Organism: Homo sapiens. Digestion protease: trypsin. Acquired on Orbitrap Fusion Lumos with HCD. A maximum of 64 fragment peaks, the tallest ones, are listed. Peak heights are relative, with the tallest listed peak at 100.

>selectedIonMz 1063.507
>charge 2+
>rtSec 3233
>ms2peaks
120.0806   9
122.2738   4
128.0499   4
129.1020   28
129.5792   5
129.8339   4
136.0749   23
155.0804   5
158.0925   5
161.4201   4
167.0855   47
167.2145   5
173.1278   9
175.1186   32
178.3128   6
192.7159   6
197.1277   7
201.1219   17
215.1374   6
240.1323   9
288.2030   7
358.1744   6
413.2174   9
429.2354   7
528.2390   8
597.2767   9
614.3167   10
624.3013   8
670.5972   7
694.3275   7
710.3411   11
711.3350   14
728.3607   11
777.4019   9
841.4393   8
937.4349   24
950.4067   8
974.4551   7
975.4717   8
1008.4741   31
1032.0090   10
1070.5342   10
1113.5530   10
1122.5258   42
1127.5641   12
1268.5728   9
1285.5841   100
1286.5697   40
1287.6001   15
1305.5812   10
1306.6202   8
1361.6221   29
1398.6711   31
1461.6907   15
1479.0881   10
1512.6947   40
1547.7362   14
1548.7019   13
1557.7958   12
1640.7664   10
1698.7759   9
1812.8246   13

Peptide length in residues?
It has 18 residues.

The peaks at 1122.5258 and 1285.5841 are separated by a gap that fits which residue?
The peaks are 163.0583 apart, matching tyrosine (Y) with residue mass 163.0633.

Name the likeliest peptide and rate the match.
  LSLDGQNIYNAC(+57.02)C(+57.02)TLRID - 99%

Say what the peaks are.
136.0749 (imm(Y)); 173.1278 (a2); 201.1219 (b2); 413.2174 (internal GQNI); 429.2354 (b4); 597.2767 (b6-NH3); 614.3167 (b6); 710.3411 (b7-H2O); 711.3350 (b7-NH3); 728.3607 (b7); 777.4019 (y6); 841.4393 (b8); 937.4349 (y7); 1008.4741 (y8); 1122.5258 (y9); 1268.5728 (y10-NH3); 1285.5841 (y10); 1398.6711 (y11); 1512.6947 (y12); 1640.7664 (y13); 1812.8246 (y15)

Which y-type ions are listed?
y6, y7, y8, y9, y10, y11, y12, y13 and y15.

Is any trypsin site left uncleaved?
Cleavage did not occur after R16; the total is 1.

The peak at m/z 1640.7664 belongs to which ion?
Ion y13 is the peak at m/z 1640.7664: the last 13 residues (QNIYNACCTLRID), charge 1+.